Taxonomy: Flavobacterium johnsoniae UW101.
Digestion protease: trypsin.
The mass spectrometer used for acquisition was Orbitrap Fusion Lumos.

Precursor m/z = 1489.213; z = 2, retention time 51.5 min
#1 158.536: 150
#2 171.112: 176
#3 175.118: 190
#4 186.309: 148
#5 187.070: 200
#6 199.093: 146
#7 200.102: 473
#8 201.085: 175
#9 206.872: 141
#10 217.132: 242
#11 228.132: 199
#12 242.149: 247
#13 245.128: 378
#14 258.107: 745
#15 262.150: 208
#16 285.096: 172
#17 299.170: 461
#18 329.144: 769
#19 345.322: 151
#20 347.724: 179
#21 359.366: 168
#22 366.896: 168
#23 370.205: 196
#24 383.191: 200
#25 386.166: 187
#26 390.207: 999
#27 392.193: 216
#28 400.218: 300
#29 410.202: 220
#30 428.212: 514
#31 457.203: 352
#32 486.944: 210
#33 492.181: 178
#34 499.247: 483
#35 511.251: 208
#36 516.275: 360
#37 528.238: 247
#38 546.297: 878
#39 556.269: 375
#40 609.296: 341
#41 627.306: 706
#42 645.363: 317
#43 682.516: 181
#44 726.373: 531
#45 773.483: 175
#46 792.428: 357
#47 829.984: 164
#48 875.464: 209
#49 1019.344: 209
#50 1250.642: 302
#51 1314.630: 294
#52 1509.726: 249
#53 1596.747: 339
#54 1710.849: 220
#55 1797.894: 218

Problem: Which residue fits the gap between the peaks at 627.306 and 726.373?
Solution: It works out to 99.067, which fits valine (V) (residue mass 99.068).

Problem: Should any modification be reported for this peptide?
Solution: Reportable modification: yes; oxidation on M21.

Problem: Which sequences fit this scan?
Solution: AVAGEAQVPFFSLSGSDFVEM(ox)FVGVGASR (0.99)

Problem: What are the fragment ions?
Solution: y1 = 175.118; y2 = 262.150; y4 = 390.207; y6 = 546.297; y7 = 645.363; y8 = 792.428; y12 = 1314.630; b2 = 171.112; b3 = 242.149; b4 = 299.170; b5 = 428.212; b6 = 499.247; b7 = 627.306; b8 = 726.373; y9-CH4SO = 875.464; y12-CH4SO = 1250.642; y15-CH4SO = 1509.726; y16-CH4SO = 1596.747; b5-H2O = 410.202; b7-H2O = 609.296; a5 = 400.218; internal GE = 187.070; internal AQ = 200.102; internal EA = 201.085; internal PF-CO = 217.132; internal QV = 228.132; internal PF = 245.128; internal AGE = 258.107; internal EAQ = 329.144; internal GEAQ = 386.166; internal PFF = 392.193

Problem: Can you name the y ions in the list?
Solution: y1, y2, y4, y6, y7, y8 and y12.